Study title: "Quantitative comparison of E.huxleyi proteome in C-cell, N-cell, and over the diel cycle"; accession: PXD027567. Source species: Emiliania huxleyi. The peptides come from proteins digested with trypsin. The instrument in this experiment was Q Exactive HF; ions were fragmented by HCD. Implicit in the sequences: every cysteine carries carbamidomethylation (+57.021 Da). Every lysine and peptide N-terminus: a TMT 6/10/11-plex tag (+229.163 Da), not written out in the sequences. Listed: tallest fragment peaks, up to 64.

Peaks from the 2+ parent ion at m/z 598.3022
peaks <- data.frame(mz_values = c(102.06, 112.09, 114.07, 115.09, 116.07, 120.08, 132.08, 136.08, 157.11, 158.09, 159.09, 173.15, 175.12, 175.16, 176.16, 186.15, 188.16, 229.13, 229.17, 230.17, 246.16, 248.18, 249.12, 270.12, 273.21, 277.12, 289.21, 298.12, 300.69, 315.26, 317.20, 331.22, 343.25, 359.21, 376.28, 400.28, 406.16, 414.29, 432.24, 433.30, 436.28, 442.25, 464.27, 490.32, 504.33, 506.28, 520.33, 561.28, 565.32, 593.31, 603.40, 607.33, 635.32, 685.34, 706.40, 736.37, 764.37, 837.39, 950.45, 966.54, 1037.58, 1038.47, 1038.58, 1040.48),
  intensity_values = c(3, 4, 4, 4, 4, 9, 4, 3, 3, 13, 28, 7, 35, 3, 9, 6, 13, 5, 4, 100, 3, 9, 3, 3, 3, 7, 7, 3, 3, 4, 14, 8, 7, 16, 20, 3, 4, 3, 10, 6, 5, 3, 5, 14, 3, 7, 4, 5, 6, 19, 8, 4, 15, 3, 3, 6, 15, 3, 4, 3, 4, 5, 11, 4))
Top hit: EFEEWAR
ID confidence: near certain, 99%
Close rivals: -
Molecular formula: C52[13C]4H79N12[15N]O16 | Mass error: +2.2 ppm | Intensity explained: 54% | Source protein: Uncharacterized protein (EMIHUDRAFT_207361, R1CHC2) | Location: 53-59 | Neutral mass: 1194.590 Da | Residues whose order the peaks leave open: none
Annotated peaks:
102.06 imm(E)
112.09 imm(R-NH3)
120.08 imm(F)
157.11 y(1)-H2O
158.09 y(1)-NH3
159.09 imm(W)
175.12 y(1)
229.13 y(2)-NH3
230.17 tag ion
246.16 y(2)
331.22 a(1)
359.21 b(1)
406.16 FEE internal
432.24 y(3)
506.28 b(2)
561.28 y(4)
607.33 a(3)
635.32 b(3)
736.37 a(4)
764.37 b(4)
837.39 y(6)
950.45 b(5)